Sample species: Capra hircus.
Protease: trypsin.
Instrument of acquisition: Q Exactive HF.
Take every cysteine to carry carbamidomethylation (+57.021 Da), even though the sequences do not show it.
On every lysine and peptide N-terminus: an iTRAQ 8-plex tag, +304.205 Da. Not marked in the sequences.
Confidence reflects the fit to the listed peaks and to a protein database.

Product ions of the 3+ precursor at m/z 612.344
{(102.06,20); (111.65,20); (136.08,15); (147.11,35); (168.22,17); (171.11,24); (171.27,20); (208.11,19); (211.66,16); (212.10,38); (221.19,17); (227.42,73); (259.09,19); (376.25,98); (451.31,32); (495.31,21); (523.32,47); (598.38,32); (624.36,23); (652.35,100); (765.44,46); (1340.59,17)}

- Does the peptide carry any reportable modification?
  No modifications to list.

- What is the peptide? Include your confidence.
  AFELFNPNFK - very high, 99%

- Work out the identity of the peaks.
  102.06 → immonium E
376.25 → b1
451.31 → y1
495.31 → a2
523.32 → b2
598.38 → y2
624.36 → a3
652.35 → b3
765.44 → b4

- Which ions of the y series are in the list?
  y1 and y2.

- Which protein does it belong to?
  Small ribosomal subunit protein mS23 (A0A8C2R641), residues 186 to 195; it is shared, with other genes numbering 2.